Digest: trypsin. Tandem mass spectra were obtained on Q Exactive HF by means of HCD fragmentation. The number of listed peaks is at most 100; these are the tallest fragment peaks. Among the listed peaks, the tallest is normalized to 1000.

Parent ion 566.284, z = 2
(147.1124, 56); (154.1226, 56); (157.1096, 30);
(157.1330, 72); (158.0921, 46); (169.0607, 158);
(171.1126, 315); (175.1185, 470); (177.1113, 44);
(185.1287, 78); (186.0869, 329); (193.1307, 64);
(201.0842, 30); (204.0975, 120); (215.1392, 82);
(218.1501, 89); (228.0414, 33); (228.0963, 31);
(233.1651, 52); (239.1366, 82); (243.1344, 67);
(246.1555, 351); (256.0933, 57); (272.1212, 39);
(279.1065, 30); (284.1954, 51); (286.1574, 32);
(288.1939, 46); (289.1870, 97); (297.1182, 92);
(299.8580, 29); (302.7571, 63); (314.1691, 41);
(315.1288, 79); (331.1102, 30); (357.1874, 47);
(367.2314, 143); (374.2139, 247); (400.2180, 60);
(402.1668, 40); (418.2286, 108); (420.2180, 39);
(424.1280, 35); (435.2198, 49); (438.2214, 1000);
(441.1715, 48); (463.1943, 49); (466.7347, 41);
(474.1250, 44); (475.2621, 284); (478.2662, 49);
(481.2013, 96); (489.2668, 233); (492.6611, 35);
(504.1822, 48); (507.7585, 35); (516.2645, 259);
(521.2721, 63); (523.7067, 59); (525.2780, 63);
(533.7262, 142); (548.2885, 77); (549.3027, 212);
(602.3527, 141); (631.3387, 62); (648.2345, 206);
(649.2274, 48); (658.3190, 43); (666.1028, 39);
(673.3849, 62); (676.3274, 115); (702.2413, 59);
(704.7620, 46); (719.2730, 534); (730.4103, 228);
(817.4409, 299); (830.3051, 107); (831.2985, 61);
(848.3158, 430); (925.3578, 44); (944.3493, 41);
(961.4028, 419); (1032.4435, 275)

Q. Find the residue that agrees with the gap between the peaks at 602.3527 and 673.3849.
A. It works out to 71.0322, which fits alanine (A) (residue mass 71.0371).

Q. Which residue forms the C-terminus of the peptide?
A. Lysine, i.e. K.

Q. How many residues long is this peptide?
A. Length: 12 residues.

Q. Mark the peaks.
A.
- y1, 147.1124
- b2-H2O, 169.0607
- y2, 218.1501
- y3, 289.1870
- b3-H2O, 297.1182
- b3, 315.1288
- y4-H2O, 400.2180
- b4, 402.1668
- y4, 418.2286
- b5-H2O, 441.1715
- y5, 489.2668
- y6, 602.3527
- y7, 673.3849
- y8, 730.4103
- y9, 817.4409

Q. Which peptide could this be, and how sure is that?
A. [Acetyl]-SGQSGAIAEAAK
Certainty: very high, 99%

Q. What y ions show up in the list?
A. y1, y2, y3, y4, y5, y6, y7, y8 and y9.

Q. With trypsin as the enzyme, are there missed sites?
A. No.

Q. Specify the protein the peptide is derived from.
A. Profilin (CHLRE_16g664400v5, A8JFA1), residues 2 to 13.

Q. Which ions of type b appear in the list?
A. b3 and b4.